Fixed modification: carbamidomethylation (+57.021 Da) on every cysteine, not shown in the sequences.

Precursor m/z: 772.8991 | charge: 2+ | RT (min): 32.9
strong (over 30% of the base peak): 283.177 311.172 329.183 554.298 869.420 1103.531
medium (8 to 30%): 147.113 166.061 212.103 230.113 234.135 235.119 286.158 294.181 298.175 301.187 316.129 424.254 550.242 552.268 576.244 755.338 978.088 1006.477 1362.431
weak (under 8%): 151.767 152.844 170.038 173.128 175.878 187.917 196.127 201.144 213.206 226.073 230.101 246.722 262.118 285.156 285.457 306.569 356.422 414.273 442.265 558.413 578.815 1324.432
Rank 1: AGTVIPHPW[+31.9898]PYFK (prob. 0.90)
Modified residues: dioxidation on W9
Formula: C76H105N17O18
Matched intensity: 71%
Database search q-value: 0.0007
Organism: Flavobacterium johnsoniae
Residues whose order the peaks leave open: A1-T3, P8-W9, P10-Y11
Peak identities: y1 +K at 147.113; y2 +F at 294.181; y4 +PY at 554.298; y6 +PW[+31.9898] at 869.420; y7 +H at 1006.477; y8 +P at 1103.531; y8(2+) at 552.268; b3 +AGT at 230.113; b4 +V at 329.183; b5 +I at 442.265; y5-NH3 at 755.338; b3-H2O at 212.103; b4-H2O at 311.172; b5-H2O at 424.254; a4 at 301.187; a5 at 414.273; internal-PH at 235.119; internal-PW[+31.9898] at 316.129; internal-PHPW[+31.9898] at 550.242; internal-PW[+31.9898]PY at 576.244

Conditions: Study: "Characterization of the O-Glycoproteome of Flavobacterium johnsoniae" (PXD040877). Sampled organism(s): Flavobacterium johnsoniae UW101. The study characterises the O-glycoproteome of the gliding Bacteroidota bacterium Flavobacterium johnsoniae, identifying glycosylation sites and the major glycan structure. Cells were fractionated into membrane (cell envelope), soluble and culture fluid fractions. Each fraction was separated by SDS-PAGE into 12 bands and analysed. Experimental condition: strain: UW101; extract: SDS-PAGE gel bands, trypsin digest. The enzyme used for digestion was trypsin. MS instrument: Orbitrap Fusion Lumos.